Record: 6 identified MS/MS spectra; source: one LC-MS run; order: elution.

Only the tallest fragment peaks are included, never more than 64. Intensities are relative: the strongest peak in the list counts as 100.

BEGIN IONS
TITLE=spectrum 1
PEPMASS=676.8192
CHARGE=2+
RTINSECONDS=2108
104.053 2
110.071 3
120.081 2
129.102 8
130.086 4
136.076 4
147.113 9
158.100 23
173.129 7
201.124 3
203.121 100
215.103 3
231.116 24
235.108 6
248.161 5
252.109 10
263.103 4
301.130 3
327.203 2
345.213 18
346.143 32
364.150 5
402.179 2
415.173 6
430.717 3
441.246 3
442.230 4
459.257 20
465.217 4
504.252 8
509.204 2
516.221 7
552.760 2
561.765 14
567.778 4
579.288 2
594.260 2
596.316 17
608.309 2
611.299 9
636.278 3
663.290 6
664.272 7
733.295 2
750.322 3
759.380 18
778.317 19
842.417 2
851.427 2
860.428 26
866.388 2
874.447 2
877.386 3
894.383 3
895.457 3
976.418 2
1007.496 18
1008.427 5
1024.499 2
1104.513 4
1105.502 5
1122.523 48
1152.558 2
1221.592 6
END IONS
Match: MVDFTYHNPTK (99%)
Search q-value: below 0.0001 | Neutral mass: 1351.624 Da | Order taken from the database: none
Fragment assignments:
* 147.113 = y1
* 248.161 = y2
* 345.213 = y3
* 459.257 = y4
* 596.316 = y5
* 759.380 = y6
* 860.428 = y7
* 430.717 = y7 2+
* 1007.496 = y8
* 504.252 = y8 2+
* 1122.523 = y9
* 561.765 = y9 2+
* 1221.592 = y10
* 611.299 = y10 2+
* 231.116 = b2
* 346.143 = b3
* 594.260 = b5
* 894.383 = b7
* 1008.427 = b8
* 129.102 = y1-H2O
* 130.086 = y1-NH3
* 327.203 = y3-H2O
* 441.246 = y4-H2O
* 442.230 = y4-NH3
* 579.288 = y5-NH3
* 842.417 = y7-H2O
* 1104.513 = y9-H2O
* 1105.502 = y9-NH3
* 552.760 = y9-H2O 2+
* 203.121 = a2
* 866.388 = a7
* 215.103 = internal VD
* 235.108 = internal DF-CO
* 252.109 = internal HN
* 263.103 = internal DF
* 301.130 = internal YH
* 364.150 = internal DFT
* 402.179 = internal TYH
* 415.173 = internal YHN
* 516.221 = internal TYHN
* 104.053 = imm. M
* 110.071 = imm. H
* 120.081 = imm. F
* 136.076 = imm. Y

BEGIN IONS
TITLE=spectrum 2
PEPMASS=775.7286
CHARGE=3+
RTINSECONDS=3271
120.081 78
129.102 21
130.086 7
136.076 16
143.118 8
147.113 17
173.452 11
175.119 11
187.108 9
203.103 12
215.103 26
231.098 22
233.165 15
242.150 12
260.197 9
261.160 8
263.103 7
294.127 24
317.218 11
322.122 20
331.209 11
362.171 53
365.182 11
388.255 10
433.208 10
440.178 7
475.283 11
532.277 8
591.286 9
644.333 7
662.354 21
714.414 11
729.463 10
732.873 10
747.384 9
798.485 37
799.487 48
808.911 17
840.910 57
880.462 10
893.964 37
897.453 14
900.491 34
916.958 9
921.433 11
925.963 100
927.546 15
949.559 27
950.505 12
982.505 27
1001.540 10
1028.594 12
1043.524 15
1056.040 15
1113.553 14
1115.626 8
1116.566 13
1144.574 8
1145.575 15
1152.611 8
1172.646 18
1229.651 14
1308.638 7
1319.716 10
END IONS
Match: VDFLGISESDKDEM[+15.9949]NKLAGIK (99%)
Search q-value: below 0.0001 | Protein match: Outer membrane protein assembly factor BamA (SMUL_0310, A0AA86E1C2) | Neutral mass: 2324.164 Da | Order taken from the database: S7-E8, S9-L17
Fragment assignments:
* 147.113 = y1
* 260.197 = y2
* 317.218 = y3
* 388.255 = y4
* 732.873 = y13 2+
* 840.910 = y15 2+
* 897.453 = y16 2+
* 925.963 = y17 2+
* 982.505 = y18 2+
* 1056.040 = y19 2+
* 1113.553 = y20 2+
* 215.103 = b2
* 362.171 = b3
* 532.277 = b5
* 129.102 = y1-H2O
* 130.086 = y1-NH3
* 1001.540 = y9-H2O
* 1116.566 = y10-H2O
* 808.911 = y15-CH4SO 2+
* 893.964 = y17-CH4SO 2+
* 916.958 = y17-H2O 2+
* 950.505 = y18-CH4SO 2+
* 187.108 = a2
* 233.165 = internal FL-CO
* 242.150 = internal LAG
* 261.160 = internal FL
* 263.103 = internal DF
* 433.208 = internal DFLG
* 120.081 = imm. F

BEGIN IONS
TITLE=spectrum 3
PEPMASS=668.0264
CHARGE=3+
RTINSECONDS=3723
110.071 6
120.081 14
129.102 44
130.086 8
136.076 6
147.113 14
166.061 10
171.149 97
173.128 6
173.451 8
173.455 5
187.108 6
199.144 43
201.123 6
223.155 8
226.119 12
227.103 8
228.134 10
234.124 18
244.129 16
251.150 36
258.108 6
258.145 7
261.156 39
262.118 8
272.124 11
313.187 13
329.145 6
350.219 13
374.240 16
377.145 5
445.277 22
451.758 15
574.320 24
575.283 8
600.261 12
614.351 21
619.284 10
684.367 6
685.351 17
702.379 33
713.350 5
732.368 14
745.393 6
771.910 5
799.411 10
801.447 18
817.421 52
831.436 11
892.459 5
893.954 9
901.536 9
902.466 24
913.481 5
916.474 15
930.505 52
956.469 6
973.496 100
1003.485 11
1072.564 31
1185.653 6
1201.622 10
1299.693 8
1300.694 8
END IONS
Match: VVNFDKNIVGDVQEAINK (99%)
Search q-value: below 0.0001 | Neutral mass: 2001.057 Da | Order taken from the database: none
Fragment assignments:
* 147.113 = y1
* 261.156 = y2
* 374.240 = y3
* 445.277 = y4
* 574.320 = y5
* 702.379 = y6
* 801.447 = y7
* 916.474 = y8
* 973.496 = y9
* 1072.564 = y10
* 1185.653 = y11
* 1299.693 = y12
* 771.910 = y14 2+
* 902.466 = y16 2+
* 199.144 = b2
* 313.187 = b3
* 575.283 = b5
* 817.421 = b7
* 930.505 = b8
* 1201.622 = b11
* 1300.694 = b12
* 129.102 = y1-H2O
* 130.086 = y1-NH3
* 244.129 = y2-NH3
* 684.367 = y6-H2O
* 685.351 = y6-NH3
* 956.469 = y9-NH3
* 893.954 = y16-NH3 2+
* 799.411 = b7-H2O
* 913.481 = b8-NH3
* 171.149 = a2
* 228.134 = internal NI
* 234.124 = internal NF-CO
* 258.108 = internal QE
* 262.118 = internal NF
* 272.124 = internal VGD
* 329.145 = internal QEA
* 377.145 = internal NFD
* 120.081 = imm. F

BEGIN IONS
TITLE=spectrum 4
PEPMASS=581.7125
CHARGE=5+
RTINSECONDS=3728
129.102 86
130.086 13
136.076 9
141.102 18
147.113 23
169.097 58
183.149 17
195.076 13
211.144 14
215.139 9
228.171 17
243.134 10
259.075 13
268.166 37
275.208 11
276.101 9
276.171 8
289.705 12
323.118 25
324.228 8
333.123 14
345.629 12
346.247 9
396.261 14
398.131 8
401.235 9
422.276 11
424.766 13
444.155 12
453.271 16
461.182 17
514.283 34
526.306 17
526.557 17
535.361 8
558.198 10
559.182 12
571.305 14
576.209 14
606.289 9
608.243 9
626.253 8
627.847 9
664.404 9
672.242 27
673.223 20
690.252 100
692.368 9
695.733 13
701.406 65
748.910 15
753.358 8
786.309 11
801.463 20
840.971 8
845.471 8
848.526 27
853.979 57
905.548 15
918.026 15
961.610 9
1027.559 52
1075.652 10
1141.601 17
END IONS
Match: QM[+15.9949]GQDNLPAVKPILEINPEHEIFKK (99%)
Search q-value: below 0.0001 | Protein match: Chaperone protein HtpG (htpG, A0AA86AMI3) | Neutral mass: 2903.526 Da | Order taken from the database: Q1-M2, P8-V10, P12-I13, P18-E19
Fragment assignments:
* 147.113 = y1
* 275.208 = y2
* 422.276 = y3
* 535.361 = y4
* 664.404 = y5
* 801.463 = y6
* 401.235 = y6 2+
* 1027.559 = y8
* 514.283 = y8 2+
* 1141.601 = y9
* 571.305 = y9 2+
* 627.847 = y10 2+
* 692.368 = y11 2+
* 748.910 = y12 2+
* 853.979 = y14 2+
* 918.026 = y15 2+
* 701.406 = y18 3+
* 276.101 = b2
* 333.123 = b3
* 461.182 = b4
* 576.209 = b5
* 690.252 = b6
* 129.102 = y1-H2O
* 130.086 = y1-NH3
* 845.471 = y14-NH3 2+
* 259.075 = b2-NH3
* 444.155 = b4-NH3
* 558.198 = b5-H2O
* 559.182 = b5-NH3
* 626.253 = b6-CH4SO
* 672.242 = b6-H2O
* 673.223 = b6-NH3
* 786.309 = b7-NH3
* 141.102 = internal PA-CO
* 169.097 = internal PA
* 183.149 = internal LP-CO
* 211.144 = internal LP
* 215.139 = internal LE-CO
* 228.171 = internal VK
* 243.134 = internal LE
* 268.166 = internal PAV
* 276.171 = internal FK
* 324.228 = internal PIL
* 396.261 = internal PAVK
* 453.271 = internal PILE
* 606.289 = internal PEHEI
* 753.358 = internal PEHEIF

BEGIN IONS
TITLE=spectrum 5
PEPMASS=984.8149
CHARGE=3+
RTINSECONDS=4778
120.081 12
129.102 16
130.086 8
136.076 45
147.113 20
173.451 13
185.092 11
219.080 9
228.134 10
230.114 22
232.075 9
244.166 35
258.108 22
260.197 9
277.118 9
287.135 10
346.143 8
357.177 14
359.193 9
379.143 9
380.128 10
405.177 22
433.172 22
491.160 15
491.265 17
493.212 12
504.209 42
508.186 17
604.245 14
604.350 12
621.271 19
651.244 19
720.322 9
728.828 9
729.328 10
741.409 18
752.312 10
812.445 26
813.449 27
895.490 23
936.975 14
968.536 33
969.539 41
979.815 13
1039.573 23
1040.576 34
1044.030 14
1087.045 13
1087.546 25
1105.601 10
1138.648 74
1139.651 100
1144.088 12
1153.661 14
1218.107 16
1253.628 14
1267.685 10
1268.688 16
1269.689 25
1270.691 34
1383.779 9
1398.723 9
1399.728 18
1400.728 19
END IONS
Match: QTGYAM[+15.9949]LSSGSVQEVMDLAGVAHLC[+57.0215]AIK (90%)
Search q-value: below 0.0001 | Protein match: Pyruvate-ferredoxin/flavodoxin oxidoreductase (por, A0AA86AQI5) | Neutral mass: 2951.423 Da | Order taken from the database: Q1-T2, Y4-V15, D17-L18, G20-V21, C25-A26
Fragment assignments:
* 147.113 = y1
* 260.197 = y2
* 491.265 = y4
* 604.350 = y5
* 741.409 = y6
* 812.445 = y7
* 968.536 = y9
* 1039.573 = y10
* 1267.685 = y12
* 1398.723 = y13
* 230.114 = b2
* 287.135 = b3
* 129.102 = y1-H2O
* 130.086 = y1-NH3
* 433.172 = b4-NH3
* 504.209 = b5-NH3
* 651.244 = b6-NH3
* 228.134 = internal AGV
* 346.143 = internal VMD
* 357.177 = internal VQE
* 136.076 = imm. Y
* 813.449 = y7 M+1

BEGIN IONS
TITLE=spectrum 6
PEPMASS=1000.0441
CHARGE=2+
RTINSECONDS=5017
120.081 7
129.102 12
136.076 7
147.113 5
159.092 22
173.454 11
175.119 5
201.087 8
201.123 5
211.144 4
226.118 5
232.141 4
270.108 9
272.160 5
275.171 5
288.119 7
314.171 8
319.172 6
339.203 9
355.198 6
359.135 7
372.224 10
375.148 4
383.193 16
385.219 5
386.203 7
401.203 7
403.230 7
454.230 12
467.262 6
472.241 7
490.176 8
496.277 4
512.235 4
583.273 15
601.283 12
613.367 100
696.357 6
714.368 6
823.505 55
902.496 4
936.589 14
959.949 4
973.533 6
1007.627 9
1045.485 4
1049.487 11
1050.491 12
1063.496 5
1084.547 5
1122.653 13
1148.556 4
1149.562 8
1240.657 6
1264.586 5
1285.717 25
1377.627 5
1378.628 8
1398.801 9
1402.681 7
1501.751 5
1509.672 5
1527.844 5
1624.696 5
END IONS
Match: EASLAEIYDALPIPLQQK (99%)
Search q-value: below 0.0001 | Protein match: Hydrolase (HAD superfamily) (SMUL_3183, A0AA86APL2) | Neutral mass: 1998.074 Da | Order taken from the database: E1-A2, P12-I13, P14-L15
Fragment assignments:
* 147.113 = y1
* 275.171 = y2
* 403.230 = y3
* 613.367 = y5
* 823.505 = y7
* 936.589 = y8
* 1007.627 = y9
* 1122.653 = y10
* 1285.717 = y11
* 1398.801 = y12
* 1527.844 = y13
* 201.087 = b2
* 288.119 = b3
* 401.203 = b4
* 472.241 = b5
* 601.283 = b6
* 714.368 = b7
* 1063.496 = b10
* 129.102 = y1-H2O
* 385.219 = y3-H2O
* 386.203 = y3-NH3
* 270.108 = b3-H2O
* 383.193 = b4-H2O
* 454.230 = b5-H2O
* 583.273 = b6-H2O
* 696.357 = b7-H2O
* 1045.485 = b10-H2O
* 201.123 = internal SL
* 211.144 = internal LP
* 272.160 = internal ASL
* 314.171 = internal LAE
* 339.203 = internal PLQ
* 467.262 = internal PLQQ
* 136.076 = imm. Y

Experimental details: Organisms in this study: Sulfurospirillum multivorans and Sulfurospirillum cavolei NBRC 109482. Sample details: material: cells; extract: crude extract, short SDS gel cleanup. Protease used: trypsin. Fragment spectra were generated by HCD and measured on Orbitrap Fusion.